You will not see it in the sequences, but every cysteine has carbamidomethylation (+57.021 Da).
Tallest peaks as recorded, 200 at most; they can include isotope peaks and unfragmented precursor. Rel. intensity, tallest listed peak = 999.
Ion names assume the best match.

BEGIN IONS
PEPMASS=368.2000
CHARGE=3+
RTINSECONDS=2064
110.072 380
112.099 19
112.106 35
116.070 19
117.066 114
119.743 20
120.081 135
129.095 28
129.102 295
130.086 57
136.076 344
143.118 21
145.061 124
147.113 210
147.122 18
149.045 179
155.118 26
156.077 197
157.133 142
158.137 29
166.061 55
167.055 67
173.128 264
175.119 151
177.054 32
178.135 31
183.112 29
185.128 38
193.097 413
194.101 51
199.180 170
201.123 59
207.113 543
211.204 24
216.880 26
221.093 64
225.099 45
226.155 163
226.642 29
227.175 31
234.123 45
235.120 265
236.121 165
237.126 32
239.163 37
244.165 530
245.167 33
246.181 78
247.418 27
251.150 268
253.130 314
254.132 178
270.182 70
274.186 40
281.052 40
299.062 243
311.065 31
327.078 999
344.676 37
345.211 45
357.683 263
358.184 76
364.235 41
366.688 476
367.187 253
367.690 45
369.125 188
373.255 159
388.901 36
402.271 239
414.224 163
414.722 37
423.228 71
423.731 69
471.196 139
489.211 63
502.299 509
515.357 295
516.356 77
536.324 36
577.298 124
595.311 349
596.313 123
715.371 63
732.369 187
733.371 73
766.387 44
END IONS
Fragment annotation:
147.11: y1 +K
244.17: y2 +P
345.21: y3 +T
732.37: y6 +HSY
423.23: y7 2+ +L
145.06: b2 +GS
595.31: b6
129.10: y1-H2O
130.09: y1-NH3
226.16: y2-H2O
357.68: y6-H2O 2+
414.22: y7-H2O 2+
117.07: a2
364.24: int LLH
489.21: int HSYT
110.07: imm. H
136.08: imm. Y
245.17: y2 M+1
358.18: y6-H2O 2+ M+1
414.72: y7-H2O 2+ M+1
423.73: y7 2+ M+1
596.31: b6 M+1
733.37: y6 M+1
Top hit: GSLLHSYTPK
Estimated confidence: firm
Modified residues: none | Molecular formula: C50H79N13O15 | Precursor error: -3.3 ppm | Protein's organism: Homo sapiens | Precursor neutral mass: 1101.578 Da | Order taken from the database: G1-S2, H5-S6

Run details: organism=Homo sapiens. The digest was prepared with trypsin. Fragment ions were generated by HCD.